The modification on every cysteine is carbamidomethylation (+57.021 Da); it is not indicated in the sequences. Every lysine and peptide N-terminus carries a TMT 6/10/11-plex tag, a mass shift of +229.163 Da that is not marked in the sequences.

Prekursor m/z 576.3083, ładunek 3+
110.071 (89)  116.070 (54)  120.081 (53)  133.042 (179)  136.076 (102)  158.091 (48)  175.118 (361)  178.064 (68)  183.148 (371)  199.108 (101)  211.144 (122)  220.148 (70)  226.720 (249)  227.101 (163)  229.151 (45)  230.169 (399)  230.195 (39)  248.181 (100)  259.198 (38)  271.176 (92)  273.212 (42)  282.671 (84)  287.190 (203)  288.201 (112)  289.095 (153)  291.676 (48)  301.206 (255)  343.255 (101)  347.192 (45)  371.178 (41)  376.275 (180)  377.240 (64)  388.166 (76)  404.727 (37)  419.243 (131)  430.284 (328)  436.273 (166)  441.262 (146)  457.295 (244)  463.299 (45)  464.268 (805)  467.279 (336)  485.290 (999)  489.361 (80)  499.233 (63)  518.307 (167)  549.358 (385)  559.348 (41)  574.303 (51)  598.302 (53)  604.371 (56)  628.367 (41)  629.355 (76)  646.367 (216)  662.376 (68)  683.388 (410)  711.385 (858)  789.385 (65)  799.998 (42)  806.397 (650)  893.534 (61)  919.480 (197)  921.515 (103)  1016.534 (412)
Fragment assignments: y(1) +R 175.118, y(2) +L 288.201, y(3) +M 419.243, y(4) +V 518.307, y(5) +Q 646.367, y(6) +C 806.397, y(7) +L 919.480, y(8) +P 1016.534, b(1) +G 287.190, b(3) +PT 485.290, b(5) +PE 711.385, b(7) +PL 921.515, y(1)-NH3 158.091, y(2)-NH3 271.176, b(3)-H2O 467.279, a(1) 259.198, a(3) 457.295, a(5) 683.388, a(7) 893.534, internal PL-CO 183.148, internal PT 199.108, internal PL 211.144, internal PE 227.101, internal CQ 289.095, internal PLC 371.178, internal CQV 388.166, internal PLCQ 499.233, internal PLCQV 598.302, C(cam) immonium 133.042, intact tag 230.169
Match: GPTPEPLCQVMLR (confident)
PTMs: only the fixed ones | Formula: C72[13C]4H128N19[15N]O21S2 | Calculated mass: 1725.9109 Da | Precursor error: -4.5 ppm | Intensity explained: 64% | Bond coverage: 10 of 12 | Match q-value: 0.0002 | Order not fixed by the main ion series: P2-T3, P4-E5

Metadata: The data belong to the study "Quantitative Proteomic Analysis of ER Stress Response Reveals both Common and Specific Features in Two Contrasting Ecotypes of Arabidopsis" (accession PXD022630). In terms of species, the sample is from Arabidopsis thaliana. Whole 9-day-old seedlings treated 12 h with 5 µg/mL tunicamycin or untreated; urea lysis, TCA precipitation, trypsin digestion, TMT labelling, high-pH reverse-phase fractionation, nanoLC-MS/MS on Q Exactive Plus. Recorded for this sample: material: whole seedlings. Proteolysis was carried out with trypsin. Ions fragmented via HCD.